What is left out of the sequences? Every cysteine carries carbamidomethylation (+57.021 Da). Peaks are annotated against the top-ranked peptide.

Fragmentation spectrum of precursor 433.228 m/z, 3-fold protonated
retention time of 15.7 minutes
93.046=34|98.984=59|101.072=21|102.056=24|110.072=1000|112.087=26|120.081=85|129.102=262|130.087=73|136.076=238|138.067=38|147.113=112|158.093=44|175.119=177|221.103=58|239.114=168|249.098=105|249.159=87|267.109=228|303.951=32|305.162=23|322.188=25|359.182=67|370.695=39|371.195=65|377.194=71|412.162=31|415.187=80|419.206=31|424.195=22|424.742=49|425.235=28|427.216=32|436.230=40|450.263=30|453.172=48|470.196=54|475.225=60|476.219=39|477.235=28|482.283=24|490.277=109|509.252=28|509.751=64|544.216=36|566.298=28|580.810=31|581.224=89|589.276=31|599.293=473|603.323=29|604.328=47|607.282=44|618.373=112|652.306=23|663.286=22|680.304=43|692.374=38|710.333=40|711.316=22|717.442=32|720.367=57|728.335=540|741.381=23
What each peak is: 175.119 = y1 +R, 377.194 = y2 +W[Oxidation], 490.277 = y3 +I, 618.373 = y4 +K, 717.442 = y5 +V, 580.810 = y9 2+, 453.172 = b4, 581.224 = b5 +Q, 680.304 = b6 +V, 158.093 = y1-NH3, 359.182 = y2-H2O, 663.286 = b6-NH3, 652.306 = a6, 427.216 = p-H2O 3+, 101.072 = imm. Q, 102.056 = imm. E, 110.072 = imm. H, 112.087 = imm. R-NH3
Peptide call: HGEEQVKIW[Oxidation]R - 85%; else other - 15%
PTMs: oxidation on W9 | Molecular formula: C57H88N18O17 | Calculated monoisotopic mass: 1296.6575 Da | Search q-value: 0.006 | From protein: Phosphoglycerate mutase 2 (Pgam2, O70250) | Precursor neutral mass: 1296.662 Da | Stretches of unproven order: G2-E4

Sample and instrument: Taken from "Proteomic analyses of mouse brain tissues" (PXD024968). Taxonomy: Mus musculus. Digestion was done with trypsin. MS instrument: Q Exactive HF | fragmentation: HCD.